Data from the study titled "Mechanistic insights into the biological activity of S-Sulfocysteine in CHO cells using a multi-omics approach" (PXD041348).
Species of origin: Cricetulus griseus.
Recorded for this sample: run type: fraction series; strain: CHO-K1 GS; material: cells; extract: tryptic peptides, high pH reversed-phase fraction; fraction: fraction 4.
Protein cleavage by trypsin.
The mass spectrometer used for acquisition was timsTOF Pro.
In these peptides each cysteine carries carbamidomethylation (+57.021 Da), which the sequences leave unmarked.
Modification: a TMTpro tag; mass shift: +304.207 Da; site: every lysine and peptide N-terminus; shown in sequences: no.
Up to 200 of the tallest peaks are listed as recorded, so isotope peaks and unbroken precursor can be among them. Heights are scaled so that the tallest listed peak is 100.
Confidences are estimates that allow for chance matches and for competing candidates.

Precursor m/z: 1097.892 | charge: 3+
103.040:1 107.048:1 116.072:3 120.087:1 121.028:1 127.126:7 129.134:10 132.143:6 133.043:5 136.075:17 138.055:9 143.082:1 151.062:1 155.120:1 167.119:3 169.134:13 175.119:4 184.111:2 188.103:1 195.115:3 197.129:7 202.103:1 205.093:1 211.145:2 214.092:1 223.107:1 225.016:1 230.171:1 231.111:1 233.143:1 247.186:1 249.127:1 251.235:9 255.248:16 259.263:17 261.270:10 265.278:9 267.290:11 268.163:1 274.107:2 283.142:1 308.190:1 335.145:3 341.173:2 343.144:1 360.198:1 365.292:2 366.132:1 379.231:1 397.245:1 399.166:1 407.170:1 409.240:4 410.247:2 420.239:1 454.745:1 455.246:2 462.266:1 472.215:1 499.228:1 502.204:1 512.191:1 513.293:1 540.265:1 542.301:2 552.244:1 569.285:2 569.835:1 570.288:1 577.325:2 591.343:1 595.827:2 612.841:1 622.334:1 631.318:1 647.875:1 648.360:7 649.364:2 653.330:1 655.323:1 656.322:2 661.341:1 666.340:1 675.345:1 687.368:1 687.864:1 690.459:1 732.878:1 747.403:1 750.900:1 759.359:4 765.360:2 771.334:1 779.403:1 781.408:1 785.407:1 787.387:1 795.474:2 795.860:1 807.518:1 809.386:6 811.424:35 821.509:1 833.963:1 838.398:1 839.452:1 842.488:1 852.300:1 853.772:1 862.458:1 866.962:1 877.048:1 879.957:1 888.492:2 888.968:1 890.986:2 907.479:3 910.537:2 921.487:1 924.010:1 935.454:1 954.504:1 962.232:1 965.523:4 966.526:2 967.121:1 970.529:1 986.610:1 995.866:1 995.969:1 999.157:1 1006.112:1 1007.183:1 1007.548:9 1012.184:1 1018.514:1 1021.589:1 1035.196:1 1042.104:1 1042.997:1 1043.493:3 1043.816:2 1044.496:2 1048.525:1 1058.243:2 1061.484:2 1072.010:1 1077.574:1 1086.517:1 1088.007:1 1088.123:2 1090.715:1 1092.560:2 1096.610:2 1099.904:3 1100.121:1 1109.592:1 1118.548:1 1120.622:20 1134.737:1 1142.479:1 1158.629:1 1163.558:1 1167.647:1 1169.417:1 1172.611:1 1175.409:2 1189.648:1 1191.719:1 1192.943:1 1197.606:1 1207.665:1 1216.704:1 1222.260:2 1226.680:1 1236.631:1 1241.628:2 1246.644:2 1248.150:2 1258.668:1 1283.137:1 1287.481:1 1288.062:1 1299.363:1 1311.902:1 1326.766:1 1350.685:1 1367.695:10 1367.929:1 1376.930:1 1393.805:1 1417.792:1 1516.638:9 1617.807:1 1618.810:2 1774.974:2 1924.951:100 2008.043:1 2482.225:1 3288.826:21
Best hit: GNTAYPVISCPPITPDWGAQDVWSSLR - secure, 99%
Modifications: only the fixed ones
Elemental formula: C142[13C]7H224N36[15N]2O44S
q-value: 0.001
Observed mass: 3290.654 Da
Residues whose order the peaks leave open: G1-T3, P6-V7, P11-I13, T14-W17, G18-D21, V22-W23, S24-L26
Annotation:
127.126: reporter
129.134: reporter
132.143: reporter
133.043: imm(C(cam))
136.075: imm(Y)
169.134: internal PV-CO
175.119: y1
197.129: internal PV
211.145: internal PI
397.245: internal PVIS
399.166: internal PDW
462.266: y4
577.325: b3
631.318: y5-NH3
648.360: b4
649.364: b4 iso1
747.403: y6
809.386: y14²⁺
811.424: b5
1007.548: b7
1042.997: y18²⁺
1043.493: y18²⁺ iso1
1086.517: y19²⁺
1118.548: y10
1120.622: b8
1189.648: b9-H2O
1207.665: b9
1350.685: b10-NH3
1367.695: b10
1924.951: y17